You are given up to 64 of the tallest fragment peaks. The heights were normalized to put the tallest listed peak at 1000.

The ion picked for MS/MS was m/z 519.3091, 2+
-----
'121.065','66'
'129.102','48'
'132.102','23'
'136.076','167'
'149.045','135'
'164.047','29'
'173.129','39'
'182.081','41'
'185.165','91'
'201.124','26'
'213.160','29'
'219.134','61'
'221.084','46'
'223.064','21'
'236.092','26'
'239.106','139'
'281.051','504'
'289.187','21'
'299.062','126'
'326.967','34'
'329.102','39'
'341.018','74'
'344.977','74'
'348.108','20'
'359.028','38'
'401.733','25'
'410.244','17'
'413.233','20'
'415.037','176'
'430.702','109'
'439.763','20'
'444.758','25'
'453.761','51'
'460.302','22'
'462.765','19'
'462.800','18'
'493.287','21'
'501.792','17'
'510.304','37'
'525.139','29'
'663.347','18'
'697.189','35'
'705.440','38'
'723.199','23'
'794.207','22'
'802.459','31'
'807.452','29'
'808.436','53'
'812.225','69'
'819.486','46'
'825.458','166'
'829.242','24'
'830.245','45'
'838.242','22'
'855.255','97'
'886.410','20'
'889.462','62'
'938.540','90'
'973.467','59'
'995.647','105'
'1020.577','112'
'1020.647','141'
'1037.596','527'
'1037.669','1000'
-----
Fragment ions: 132.102 = y1 +L, 219.134 = y2 +S, 825.458 = y7, 413.233 = y7++, 938.540 = y8 +L, 213.160 = b2 +VL, 705.440 = b6, 819.486 = b7 +N, 410.244 = b7++, 453.761 = b8++ +S, 201.124 = y2-H2O, 807.452 = y7-H2O, 808.436 = y7-NH3, 460.302 = b4-H2O, 802.459 = b7-NH3, 401.733 = b7-NH3++, 444.758 = b8-H2O++, 185.165 = a2, 510.304 = parent-H2O++
Candidates:
1. VLKHNLNSL (confident)
Elemental formula: C46H80N14O13
Calculated mass: 1036.6029 Da
Error: +0.7 ppm
Share of listed intensity explained: 16%
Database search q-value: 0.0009
Neutral mass: 1036.604 Da

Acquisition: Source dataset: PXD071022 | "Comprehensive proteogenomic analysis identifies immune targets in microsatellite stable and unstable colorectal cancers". Sampled organism(s): Homo sapiens. Sample details: material: primary tumor tissue (colon); clinical group: colorectal adenocarcinoma; extract: HLA class I peptides (W6/32 immunoprecipitation). The samples were not digested with a protease. Acquired on Orbitrap Ascend.